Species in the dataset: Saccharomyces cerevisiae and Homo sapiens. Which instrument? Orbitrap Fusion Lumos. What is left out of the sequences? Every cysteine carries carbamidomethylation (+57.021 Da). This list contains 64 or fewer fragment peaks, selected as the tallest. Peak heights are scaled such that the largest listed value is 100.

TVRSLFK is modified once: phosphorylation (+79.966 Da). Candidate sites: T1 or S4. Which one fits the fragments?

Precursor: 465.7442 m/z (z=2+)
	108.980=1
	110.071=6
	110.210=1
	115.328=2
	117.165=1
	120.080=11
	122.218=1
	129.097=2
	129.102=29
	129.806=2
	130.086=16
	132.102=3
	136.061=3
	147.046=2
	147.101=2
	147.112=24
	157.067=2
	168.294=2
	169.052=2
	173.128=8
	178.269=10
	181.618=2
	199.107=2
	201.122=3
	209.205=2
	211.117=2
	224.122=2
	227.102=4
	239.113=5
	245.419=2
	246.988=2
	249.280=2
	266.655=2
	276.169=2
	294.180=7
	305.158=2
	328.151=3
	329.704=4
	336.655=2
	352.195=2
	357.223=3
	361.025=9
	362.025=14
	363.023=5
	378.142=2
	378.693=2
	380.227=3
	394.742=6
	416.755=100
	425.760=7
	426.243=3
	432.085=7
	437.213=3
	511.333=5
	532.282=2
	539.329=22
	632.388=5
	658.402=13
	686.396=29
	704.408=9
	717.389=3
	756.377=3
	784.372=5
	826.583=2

S4, not T1, is consistent with b2 at 201.122 and b3 at 357.223. S4 bears the modification, and the peptide is TVRS[Phospho]LFK.

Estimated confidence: 99%
Fragment ions: {"120.08": "F immonium", "129.10": "y1-H2O", "130.09": "y1-NH3", "147.11": "y1", "173.13": "a2", "201.12": "b2", "276.17": "y2-H2O", "294.18": "y2", "357.22": "b3", "416.76": "p-H3PO4++", "426.24": "b4-H3PO4", "539.33": "b5-H3PO4", "632.39": "y5-H3PO4", "686.40": "b6-H3PO4", "756.38": "a6", "784.37": "b6"}